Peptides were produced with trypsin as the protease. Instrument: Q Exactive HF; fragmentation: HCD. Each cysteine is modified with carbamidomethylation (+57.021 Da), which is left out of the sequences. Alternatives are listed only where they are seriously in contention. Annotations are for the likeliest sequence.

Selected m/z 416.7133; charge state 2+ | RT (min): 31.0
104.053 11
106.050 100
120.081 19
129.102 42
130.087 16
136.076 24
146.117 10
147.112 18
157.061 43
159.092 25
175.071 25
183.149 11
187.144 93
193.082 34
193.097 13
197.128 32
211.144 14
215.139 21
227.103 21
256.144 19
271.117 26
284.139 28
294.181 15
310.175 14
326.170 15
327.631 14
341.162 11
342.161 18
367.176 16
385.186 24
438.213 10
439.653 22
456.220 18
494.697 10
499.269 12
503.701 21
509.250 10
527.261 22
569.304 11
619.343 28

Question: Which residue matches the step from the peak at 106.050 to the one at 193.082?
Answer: Observed difference: 87.032. Matching residue: serine (S). Residue mass: 87.032.

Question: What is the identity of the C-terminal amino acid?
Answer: Serine, symbol S.

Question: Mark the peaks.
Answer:
106.050 y_1
159.092 W immonium
175.071 y_2-H2O
183.149 a_2
193.082 y_2
211.144 b_2
367.176 PWT-H2O internal
385.186 PWT internal
527.261 PWTAA internal
569.304 b_5

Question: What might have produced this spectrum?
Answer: IPWTAASS
Reliability: 0.98

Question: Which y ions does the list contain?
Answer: y1 and y2.